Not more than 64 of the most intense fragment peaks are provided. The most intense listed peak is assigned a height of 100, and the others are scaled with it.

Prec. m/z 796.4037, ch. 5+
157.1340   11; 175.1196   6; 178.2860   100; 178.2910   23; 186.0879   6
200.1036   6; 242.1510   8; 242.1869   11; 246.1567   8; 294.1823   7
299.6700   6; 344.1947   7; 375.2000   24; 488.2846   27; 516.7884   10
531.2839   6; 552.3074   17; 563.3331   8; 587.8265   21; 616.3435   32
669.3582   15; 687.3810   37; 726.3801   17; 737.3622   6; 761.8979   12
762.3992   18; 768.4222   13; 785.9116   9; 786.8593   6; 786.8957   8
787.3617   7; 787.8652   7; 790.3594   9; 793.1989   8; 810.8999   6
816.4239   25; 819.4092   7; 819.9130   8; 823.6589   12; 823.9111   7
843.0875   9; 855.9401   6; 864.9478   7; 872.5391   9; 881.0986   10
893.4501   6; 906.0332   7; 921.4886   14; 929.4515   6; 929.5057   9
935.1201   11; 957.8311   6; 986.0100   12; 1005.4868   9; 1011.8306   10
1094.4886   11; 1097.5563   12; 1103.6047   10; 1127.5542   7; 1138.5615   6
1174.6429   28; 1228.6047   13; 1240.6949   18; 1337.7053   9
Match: AIQLHPLVC[Carbamidomethyl]AAYNADFDGDQMAVHVPLTLEAQLEAR selected as M+1, 80%; or AIQLHPLVC[Carbamidomethyl]AAYNADFDGDQ[Deamidated]MAVHVPLTLEAQLEAR, 10%
Deamidation and a 13C precursor both add about 1 Da.
From protein: DNA-directed RNA polymerase subunit beta' (rpoC, P0A8T8)
Taxon: Escherichia coli
Precursor neutral mass: 3976.982 Da (M+1 peak)
Labelled peaks for the leading candidate:
175.1196: y1
246.1567: y2
375.2000: y3
488.2846: y4
616.3435: y5
687.3810: y6
344.1947: y6^2
816.4239: y7
929.5057: y8
1240.6949: y11
935.1201: y25^3
563.3331: b5
872.5391: b8
516.7884: b9^2
1103.6047: b10
552.3074: b10^2
1174.6429: b11
587.8265: b11^2
1337.7053: b12
669.3582: b12^2
726.3801: b13^2
761.8979: b14^2
819.4092: b15^2
299.6700: y5-H2O^2
810.8999: b15-NH3^2
157.1340: a2
186.0879: int NA
200.1036: int AQ
242.1510: int IQ
762.3992: b14^2 iso1
819.9130: b15^2 iso1

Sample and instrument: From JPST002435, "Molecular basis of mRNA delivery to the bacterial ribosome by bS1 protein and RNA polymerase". Derived from Escherichia coli. Recorded for this sample: fraction: peptide SEC fraction 5. The digestion used trypsin. Instrument and fragmentation method: Orbitrap Fusion Lumos, HCD.